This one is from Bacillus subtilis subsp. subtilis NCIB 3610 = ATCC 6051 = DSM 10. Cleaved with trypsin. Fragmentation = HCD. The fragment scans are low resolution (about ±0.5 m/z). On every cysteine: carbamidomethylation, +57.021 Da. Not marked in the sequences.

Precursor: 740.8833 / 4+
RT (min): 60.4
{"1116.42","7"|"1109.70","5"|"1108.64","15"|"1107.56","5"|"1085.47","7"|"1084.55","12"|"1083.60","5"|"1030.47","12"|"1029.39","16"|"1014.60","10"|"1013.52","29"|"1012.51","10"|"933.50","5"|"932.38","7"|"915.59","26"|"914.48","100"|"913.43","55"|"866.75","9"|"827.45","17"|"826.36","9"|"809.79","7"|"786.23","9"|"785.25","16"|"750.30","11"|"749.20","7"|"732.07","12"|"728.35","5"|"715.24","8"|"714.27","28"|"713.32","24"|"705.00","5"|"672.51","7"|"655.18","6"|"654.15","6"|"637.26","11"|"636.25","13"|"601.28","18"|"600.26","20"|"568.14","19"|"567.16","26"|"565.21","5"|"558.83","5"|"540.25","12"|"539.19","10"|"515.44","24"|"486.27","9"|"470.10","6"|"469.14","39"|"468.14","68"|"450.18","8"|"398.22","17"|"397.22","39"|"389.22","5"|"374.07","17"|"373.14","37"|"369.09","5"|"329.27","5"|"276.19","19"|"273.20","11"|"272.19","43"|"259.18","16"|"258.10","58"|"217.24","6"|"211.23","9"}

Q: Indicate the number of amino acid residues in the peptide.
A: It contains 25 residues.

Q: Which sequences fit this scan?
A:
1) FQLADPDAHYHIPLLLSPFGYQVYR	near certain

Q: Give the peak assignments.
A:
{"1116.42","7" [y9]|"1109.70","5" [n/a]|"1108.64","15" [n/a]|"1107.56","5" [n/a]|"1085.47","7" [n/a]|"1084.55","12" [n/a]|"1083.60","5" [n/a]|"1030.47","12" [y8+i]|"1029.39","16" [y8]|"1014.60","10" [n/a]|"1013.52","29" [n/a]|"1012.51","10" [n/a]|"933.50","5" [y7+i]|"932.38","7" [y7]|"915.59","26" [n/a]|"914.48","100" [n/a]|"913.43","55" [n/a]|"866.75","9" [b15^2]|"827.45","17" [n/a]|"826.36","9" [n/a]|"809.79","7" [b14^2]|"786.23","9" [y6+i]|"785.25","16" [y6]|"750.30","11" [n/a]|"749.20","7" [n/a]|"732.07","12" [n/a]|"728.35","5" [n/a]|"715.24","8" [n/a]|"714.27","28" [n/a]|"713.32","24" [n/a]|"705.00","5" [b12^2]|"672.51","7" [n/a]|"655.18","6" [n/a]|"654.15","6" [b6-18]|"637.26","11" [n/a]|"636.25","13" [n/a]|"601.28","18" [n/a]|"600.26","20" [n/a]|"568.14","19" [n/a]|"567.16","26" [n/a]|"565.21","5" [y4]|"558.83","5" [y9^2]|"540.25","12" [n/a]|"539.19","10" [n/a]|"515.44","24" [y8^2]|"486.27","9" [n/a]|"470.10","6" [n/a]|"469.14","39" [n/a]|"468.14","68" [n/a]|"450.18","8" [n/a]|"398.22","17" [n/a]|"397.22","39" [n/a]|"389.22","5" [b3]|"374.07","17" [n/a]|"373.14","37" [n/a]|"369.09","5" [n/a]|"329.27","5" [n/a]|"276.19","19" [b2]|"273.20","11" [n/a]|"272.19","43" [n/a]|"259.18","16" [n/a]|"258.10","58" [b2-18]|"217.24","6" [n/a]|"211.23","9" [n/a]}

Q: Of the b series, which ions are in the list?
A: b2, b3, b12, b14 and b15.

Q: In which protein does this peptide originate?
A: 5-hydroxyisourate hydrolase (pucM, O32142), residues 88 to 112.